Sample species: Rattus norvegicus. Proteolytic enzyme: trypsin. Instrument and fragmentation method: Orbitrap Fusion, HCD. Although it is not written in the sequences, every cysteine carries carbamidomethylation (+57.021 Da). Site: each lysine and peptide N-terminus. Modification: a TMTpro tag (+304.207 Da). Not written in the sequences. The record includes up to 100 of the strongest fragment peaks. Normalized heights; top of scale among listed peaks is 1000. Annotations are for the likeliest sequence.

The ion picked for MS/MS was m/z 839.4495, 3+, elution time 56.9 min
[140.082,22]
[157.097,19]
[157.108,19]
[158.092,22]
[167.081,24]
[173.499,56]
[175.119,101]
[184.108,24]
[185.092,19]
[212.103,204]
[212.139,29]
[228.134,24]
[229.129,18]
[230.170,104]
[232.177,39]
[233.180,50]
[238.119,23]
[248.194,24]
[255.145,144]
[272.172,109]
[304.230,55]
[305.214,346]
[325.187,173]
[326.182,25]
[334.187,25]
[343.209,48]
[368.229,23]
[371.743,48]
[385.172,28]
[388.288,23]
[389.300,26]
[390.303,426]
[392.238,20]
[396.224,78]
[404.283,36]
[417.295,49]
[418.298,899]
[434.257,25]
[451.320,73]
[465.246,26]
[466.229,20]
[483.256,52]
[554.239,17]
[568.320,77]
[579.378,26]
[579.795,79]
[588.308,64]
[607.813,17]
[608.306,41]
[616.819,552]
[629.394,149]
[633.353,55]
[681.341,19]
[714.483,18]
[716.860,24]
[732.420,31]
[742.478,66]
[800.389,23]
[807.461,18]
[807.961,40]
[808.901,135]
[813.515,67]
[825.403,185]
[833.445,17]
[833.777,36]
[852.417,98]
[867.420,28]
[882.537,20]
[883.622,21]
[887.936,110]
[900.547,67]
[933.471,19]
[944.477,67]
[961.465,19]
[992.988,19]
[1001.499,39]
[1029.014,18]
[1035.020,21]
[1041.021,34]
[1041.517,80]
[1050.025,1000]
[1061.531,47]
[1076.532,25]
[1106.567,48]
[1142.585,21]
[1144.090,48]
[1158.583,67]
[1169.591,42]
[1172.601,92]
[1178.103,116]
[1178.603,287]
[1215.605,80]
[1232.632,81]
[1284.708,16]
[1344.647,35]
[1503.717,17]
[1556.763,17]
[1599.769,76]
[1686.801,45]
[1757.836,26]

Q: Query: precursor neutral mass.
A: 2515.327 Da; that is (m/z − 1.00728) times 3.

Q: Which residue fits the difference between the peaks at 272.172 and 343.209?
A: Observed difference: 71.037. Matching residue: alanine (A). Residue mass: 71.037.

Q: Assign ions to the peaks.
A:
* 175.119 = y_1
* 272.172 = y_2
* 343.209 = y_3
* 568.320 = y_6
* 825.403 = y_8
* 588.308 = y_11++
* 1232.632 = y_12
* 616.819 = y_12++
* 681.341 = y_13++
* 716.860 = y_14++
* 808.901 = y_16++
* 852.417 = y_17++
* 887.936 = y_18++
* 944.477 = y_19++
* 1001.499 = y_20++
* 1050.025 = y_21++
* 418.298 = b_1
* 629.394 = b_3
* 742.478 = b_4
* 813.515 = b_5
* 900.547 = b_6
* 1284.708 = b_10
* 157.108 = y_1-H2O
* 158.092 = y_1-NH3
* 255.145 = y_2-NH3
* 326.182 = y_3-NH3
* 1061.531 = y_10-NH3
* 1158.583 = y_11-NH3
* 579.795 = y_11-NH3++
* 1215.605 = y_12-NH3
* 608.306 = y_12-NH3++
* 1344.647 = y_13-NH3
* 1599.769 = y_16-NH3
* 800.389 = y_16-NH3++
* 1686.801 = y_17-NH3
* 1757.836 = y_18-NH3
* 992.988 = y_20-NH3++
* 1041.021 = y_21-H2O++
* 1041.517 = y_21-NH3++
* 882.537 = b_6-H2O
* 390.303 = a_1
* 714.483 = a_4
* 833.445 = prec-H2O+++
* 833.777 = prec-NH3+++
* 157.097 = SP-CO internal
* 167.081 = SP-H2O internal
* 184.108 = PN-CO internal
* 185.092 = SP internal
* 212.103 = PN internal
* 228.134 = NL internal
* 325.187 = PNL internal
* 385.172 = PSAE internal
* 396.224 = PNLA internal
* 483.256 = PNLAS internal
* 554.239 = PCPGAA internal
* 305.214 = intact tag

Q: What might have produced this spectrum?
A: LPNLASPSAEGPPRPCPGAAPR, very strong, 99%

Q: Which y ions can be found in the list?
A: y1, y2, y3, y6, y8, y11, y12, y13, y14, y16, y17, y18, y19, y20 and y21.

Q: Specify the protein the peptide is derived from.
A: Target of myb1 homolog (Chicken) (Tom1, Q5XI21), residues 457 to 478.

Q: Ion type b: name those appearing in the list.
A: b1, b3, b4, b5, b6 and b10.

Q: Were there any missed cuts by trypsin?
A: None were missed.